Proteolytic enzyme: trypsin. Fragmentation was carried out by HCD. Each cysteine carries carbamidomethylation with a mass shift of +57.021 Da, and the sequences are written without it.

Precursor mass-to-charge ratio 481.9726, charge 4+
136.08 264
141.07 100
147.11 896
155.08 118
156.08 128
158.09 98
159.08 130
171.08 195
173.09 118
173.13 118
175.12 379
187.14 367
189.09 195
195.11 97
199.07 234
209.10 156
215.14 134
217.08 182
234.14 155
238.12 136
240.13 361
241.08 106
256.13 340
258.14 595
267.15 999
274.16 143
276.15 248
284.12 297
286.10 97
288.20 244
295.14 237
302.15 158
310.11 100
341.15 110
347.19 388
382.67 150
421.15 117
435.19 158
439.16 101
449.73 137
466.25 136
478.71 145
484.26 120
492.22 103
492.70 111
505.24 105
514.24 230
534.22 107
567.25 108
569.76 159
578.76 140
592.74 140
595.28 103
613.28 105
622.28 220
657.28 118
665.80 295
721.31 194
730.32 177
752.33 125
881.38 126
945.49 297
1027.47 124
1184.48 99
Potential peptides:
* FFK(carb)ESSEEEREHAEK [70%]
* (carb)-FFKESSEEEREHAEK [20%]
The peaks do not settle the modification site.
Measured neutral mass: 1923.861 Da
What each peak is for the first candidate:
  147.11 y1
  189.09 internal ES-CO
  199.07 internal ES-H2O
  209.10 internal HA
  217.08 internal ES
  258.14 y2-H2O
  267.15 a2
  276.15 y2
  295.14 b2
  347.19 y3
  449.73 y7²⁺
  466.25 b3
  484.26 y4
  505.24 y8-H2O²⁺
  514.24 y8²⁺
  569.76 y9-H2O²⁺
  578.76 y9²⁺
  595.28 b4
  613.28 y10-H2O²⁺
  622.28 y10²⁺
  657.28 y11-NH3²⁺
  665.80 y11²⁺
  721.31 b11²⁺
  730.32 y12²⁺
  752.33 b6-NH3
  881.38 b7-NH3
  1027.47 y8